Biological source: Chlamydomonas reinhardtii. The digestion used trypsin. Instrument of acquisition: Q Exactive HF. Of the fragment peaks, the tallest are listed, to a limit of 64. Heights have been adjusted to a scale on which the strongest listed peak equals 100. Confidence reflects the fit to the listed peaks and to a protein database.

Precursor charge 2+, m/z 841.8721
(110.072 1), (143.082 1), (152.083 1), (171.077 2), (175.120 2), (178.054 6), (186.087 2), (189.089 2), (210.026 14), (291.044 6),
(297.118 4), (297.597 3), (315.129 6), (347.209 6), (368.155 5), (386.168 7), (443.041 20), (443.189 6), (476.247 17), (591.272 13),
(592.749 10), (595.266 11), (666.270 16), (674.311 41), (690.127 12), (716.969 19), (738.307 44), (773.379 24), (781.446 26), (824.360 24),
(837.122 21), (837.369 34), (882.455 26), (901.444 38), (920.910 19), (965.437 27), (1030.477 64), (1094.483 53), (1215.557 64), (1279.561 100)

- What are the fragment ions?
  y1 at 175.120 | y3 at 347.209 | y4 at 476.247 | y5 at 591.272 | y6 at 738.307 | y7 at 837.369 | y8 at 965.437 | y9 at 1094.483 | y11 at 1279.561 | b2 at 189.089 | y6-CH4SO at 674.311 | y7-CH4SO at 773.379 | y8-CH4SO at 901.444 | y9-CH4SO at 1030.477 | y11-CH4SO at 1215.557 | b2-H2O at 171.077 | b4-H2O at 315.129 | b5-H2O at 386.168 | b6-H2O at 443.189 | internal GQ at 186.087

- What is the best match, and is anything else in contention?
  STSGAGQEQVM(ox)DEATR - strong, 90%